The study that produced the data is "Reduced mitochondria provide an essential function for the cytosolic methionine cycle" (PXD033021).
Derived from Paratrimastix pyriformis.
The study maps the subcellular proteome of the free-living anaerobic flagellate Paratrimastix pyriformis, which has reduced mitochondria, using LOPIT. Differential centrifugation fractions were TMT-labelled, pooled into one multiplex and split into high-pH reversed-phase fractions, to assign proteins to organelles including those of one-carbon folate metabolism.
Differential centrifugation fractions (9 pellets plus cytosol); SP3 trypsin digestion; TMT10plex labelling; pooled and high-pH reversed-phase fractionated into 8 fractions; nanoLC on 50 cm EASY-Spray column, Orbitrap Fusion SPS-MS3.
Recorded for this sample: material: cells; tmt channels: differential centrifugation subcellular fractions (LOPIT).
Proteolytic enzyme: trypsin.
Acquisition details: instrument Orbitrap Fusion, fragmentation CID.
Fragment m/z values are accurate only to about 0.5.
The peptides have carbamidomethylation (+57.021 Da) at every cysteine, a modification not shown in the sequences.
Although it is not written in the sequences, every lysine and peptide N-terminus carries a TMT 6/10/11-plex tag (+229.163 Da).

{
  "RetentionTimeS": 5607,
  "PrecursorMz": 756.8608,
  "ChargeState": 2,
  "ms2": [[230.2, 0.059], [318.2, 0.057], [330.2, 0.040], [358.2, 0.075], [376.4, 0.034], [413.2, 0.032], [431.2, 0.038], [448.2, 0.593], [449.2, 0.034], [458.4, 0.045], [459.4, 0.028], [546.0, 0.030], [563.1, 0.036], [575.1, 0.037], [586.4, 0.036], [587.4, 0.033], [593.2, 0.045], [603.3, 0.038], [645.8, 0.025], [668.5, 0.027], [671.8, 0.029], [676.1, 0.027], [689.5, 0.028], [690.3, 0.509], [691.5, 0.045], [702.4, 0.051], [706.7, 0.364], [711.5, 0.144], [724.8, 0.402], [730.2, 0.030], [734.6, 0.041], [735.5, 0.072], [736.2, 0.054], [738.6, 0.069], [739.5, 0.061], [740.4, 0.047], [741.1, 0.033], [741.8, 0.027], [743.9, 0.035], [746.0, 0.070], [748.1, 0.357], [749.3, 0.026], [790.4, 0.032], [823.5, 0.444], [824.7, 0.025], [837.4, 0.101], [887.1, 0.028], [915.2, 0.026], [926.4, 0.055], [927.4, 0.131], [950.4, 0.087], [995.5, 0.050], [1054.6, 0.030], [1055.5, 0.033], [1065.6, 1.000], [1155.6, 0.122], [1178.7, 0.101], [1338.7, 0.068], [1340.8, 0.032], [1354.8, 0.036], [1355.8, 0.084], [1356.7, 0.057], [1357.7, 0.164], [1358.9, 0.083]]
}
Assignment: QCGDFIDLCR
ID confidence: 99%
PTMs: only the fixed ones
Elemental formula: C60[13C]4H102N17[15N]O20S2
Theoretical neutral mass: 1511.7064 Da
Explained intensity: 56%
Source protein: threonine--tRNA ligase (PAPYR_30, A0ABQ8UUP6)
Protein's organism: Paratrimastix pyriformis
Neutral mass: 1511.707 Da
Peak identities: 448.2 is y3, 563.1 is y4, 823.5 is y6, 995.5 is y8, 1155.6 is y9, 358.2 is b1, 575.1 is b3, 690.3 is b4, 837.4 is b5, 950.4 is b6, 1065.6 is b7, 1178.7 is b8, 1338.7 is b9, 318.2 is y2-NH3, 431.2 is y3-NH3, 748.1 is prec-H2O²⁺, 449.2 is y3 M+1, 691.5 is b4 M+1